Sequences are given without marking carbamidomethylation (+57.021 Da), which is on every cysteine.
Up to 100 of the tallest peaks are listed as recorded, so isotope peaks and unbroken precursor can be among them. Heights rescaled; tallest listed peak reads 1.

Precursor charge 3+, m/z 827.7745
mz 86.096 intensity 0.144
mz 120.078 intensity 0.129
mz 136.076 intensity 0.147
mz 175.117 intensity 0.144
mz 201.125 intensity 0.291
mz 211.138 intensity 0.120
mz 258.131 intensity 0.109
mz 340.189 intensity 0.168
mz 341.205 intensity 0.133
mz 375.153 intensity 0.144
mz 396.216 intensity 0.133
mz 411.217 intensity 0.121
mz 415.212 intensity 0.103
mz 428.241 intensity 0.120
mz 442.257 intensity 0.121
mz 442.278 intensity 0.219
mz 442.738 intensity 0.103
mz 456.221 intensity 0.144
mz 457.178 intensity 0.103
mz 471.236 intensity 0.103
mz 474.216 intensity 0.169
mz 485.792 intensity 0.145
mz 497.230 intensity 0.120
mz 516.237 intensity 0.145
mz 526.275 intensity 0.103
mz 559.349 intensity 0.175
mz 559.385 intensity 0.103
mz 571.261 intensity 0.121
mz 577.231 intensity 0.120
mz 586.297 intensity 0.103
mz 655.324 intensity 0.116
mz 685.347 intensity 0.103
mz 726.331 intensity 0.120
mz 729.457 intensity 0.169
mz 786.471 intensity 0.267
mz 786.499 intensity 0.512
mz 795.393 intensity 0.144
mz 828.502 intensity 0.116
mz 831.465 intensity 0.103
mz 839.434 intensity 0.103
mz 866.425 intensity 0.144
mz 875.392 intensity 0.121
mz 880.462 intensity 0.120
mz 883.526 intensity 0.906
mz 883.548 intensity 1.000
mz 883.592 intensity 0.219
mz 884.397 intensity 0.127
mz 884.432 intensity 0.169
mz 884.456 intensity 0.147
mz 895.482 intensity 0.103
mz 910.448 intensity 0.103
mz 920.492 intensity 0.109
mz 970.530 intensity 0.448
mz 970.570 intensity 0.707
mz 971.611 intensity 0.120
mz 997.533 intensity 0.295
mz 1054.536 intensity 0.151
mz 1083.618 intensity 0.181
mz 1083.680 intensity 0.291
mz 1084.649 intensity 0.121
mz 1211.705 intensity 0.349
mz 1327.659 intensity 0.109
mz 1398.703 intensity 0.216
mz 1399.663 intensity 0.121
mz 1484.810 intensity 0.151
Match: TVISWRGAVIEPEQGTELPSRR
Assignment confidence: low, 60%
Precursor neutral mass: 2480.302 Da
Peak assignments:
mz,ion
86.096,imm. L/I
175.117,y1
201.125,b2
970.530,b9
1083.618,b10
1398.703,y12

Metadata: Biological source: Homo sapiens. The enzyme used for digestion was trypsin. Spectra from TripleTOF 5600.